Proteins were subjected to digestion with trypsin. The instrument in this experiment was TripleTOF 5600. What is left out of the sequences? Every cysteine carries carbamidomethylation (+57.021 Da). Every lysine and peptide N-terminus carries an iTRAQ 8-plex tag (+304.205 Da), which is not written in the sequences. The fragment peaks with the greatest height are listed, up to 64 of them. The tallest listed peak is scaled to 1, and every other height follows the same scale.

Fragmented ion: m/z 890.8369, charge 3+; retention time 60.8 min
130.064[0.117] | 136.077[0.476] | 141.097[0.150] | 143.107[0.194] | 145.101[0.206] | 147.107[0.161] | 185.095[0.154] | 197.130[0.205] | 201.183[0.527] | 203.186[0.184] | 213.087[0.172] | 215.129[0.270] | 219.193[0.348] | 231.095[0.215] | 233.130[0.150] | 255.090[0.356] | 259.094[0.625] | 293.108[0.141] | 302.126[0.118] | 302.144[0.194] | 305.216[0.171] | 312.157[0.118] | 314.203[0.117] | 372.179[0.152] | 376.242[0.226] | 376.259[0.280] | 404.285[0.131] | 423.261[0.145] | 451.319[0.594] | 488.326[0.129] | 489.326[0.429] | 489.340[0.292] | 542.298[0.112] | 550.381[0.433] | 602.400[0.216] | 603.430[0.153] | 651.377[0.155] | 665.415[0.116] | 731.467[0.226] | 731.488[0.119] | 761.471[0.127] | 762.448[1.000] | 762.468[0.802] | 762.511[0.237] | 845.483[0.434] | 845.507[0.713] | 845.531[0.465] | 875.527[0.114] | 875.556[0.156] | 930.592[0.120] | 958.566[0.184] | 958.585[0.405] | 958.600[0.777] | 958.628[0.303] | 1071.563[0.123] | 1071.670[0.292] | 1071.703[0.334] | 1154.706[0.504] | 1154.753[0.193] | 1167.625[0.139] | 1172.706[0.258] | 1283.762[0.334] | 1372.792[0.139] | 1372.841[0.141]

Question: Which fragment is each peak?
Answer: y1 451.319 | y2 550.381 | y3 665.415 | y4 762.468 | y5 875.556 | b1 376.242 | b2 489.340 | b4 731.467 | b5 845.507 | b6 958.585 | b7 1071.670 | b8 1172.706 | b10 1372.792 | b8-H2O 1154.706 | b9-H2O 1283.762 | a6 930.592 | int PDV 312.157 | imm Y 136.077 | intact tag 305.216

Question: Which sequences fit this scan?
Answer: ALLENILTEAMYEIPDVK [high]

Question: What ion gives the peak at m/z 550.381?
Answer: m/z 550.381 is assigned as y2, that is, the last 2 residues (VK), charge 1+.

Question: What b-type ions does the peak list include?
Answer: b1, b2, b4, b5, b6, b7, b8 and b10.

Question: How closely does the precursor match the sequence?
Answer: The theoretical value, m/z 890.8343, yields a relative error of +2.9 ppm.

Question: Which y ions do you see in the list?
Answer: y1, y2, y3, y4 and y5.